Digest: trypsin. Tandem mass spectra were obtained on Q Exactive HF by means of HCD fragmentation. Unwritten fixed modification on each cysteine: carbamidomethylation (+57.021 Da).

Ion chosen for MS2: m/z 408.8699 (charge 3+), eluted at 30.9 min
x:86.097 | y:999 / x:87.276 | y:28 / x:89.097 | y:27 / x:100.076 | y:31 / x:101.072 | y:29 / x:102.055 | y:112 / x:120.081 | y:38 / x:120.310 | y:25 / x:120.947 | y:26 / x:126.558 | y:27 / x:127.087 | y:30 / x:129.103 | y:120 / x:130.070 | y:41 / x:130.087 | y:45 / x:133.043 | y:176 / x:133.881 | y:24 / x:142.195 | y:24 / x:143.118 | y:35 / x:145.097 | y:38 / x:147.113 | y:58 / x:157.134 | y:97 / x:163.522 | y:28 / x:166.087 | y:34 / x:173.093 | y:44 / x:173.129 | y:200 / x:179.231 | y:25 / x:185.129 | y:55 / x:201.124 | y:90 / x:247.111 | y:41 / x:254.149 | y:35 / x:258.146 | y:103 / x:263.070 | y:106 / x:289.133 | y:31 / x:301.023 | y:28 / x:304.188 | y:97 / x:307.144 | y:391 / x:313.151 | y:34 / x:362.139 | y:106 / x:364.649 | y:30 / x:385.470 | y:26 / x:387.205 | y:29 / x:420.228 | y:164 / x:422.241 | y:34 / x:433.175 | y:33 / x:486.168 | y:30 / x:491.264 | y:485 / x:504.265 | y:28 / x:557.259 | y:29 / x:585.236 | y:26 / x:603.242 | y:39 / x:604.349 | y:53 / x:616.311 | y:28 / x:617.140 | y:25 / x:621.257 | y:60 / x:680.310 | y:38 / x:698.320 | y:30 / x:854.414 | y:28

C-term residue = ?
Lysine, i.e. K.

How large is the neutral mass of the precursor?
Applying (m/z − 1.00728) × 3 yields 1223.588 Da.

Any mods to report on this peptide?
Yes, the following: oxidation on M2.

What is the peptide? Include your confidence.
VM[Oxidation]DSTAIALCK
ID confidence: 99%

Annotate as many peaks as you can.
[(86.097, "immonium L/I"), (129.103, "y1-H2O"), (130.087, "y1-NH3"), (133.043, "immonium C(cam)"), (145.097, "TA-CO internal"), (147.113, "y1"), (157.134, "AI-CO internal"), (173.093, "TA internal"), (185.129, "AI internal"), (247.111, "b2"), (263.070, "M[Oxidation]D internal"), (289.133, "y2-H2O"), (307.144, "y2"), (362.139, "b3"), (420.228, "y3"), (491.264, "y4"), (557.259, "b6-CH4SO"), (603.242, "b6-H2O"), (604.349, "y5"), (621.257, "b6")]

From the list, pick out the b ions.
b2, b3 and b6.

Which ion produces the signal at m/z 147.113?
The peak at m/z 147.113 is y1: the last residue (K), charge 1+.